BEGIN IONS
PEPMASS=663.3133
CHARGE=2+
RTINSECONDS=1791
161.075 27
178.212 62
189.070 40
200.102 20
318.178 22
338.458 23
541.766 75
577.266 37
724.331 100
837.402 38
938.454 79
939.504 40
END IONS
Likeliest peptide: GMAQTIFSGDGNK, very strong
PTMs: none
Elemental formula: C55H88N16O20S
Mass error: +2.9 ppm
Matched intensity: 64%
Source protein: Uncharacterized protein (I4F81_010250, A0ACC3CC44)
Neutral mass: 1324.612 Da
Residues whose order the peaks leave open: G1-M2, A3-Q4, S8-D10, G11-K13
Interpreted peaks:
  161.075 a2
  189.070 b2
  200.102 int(AQ)
  318.178 y3
  577.266 y6
  724.331 y7
  837.402 y8
  938.454 y9

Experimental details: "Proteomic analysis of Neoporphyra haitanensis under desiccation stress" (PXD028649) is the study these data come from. Sample species: Pyropia haitanensis. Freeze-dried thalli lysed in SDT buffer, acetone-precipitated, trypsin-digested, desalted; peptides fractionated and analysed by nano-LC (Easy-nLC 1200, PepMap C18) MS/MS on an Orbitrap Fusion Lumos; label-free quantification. Conditions of this sample: material: thalli; treatment: hydrated (control). The protein sample was treated with trypsin for digestion. These are HCD spectra acquired on Orbitrap Fusion Lumos.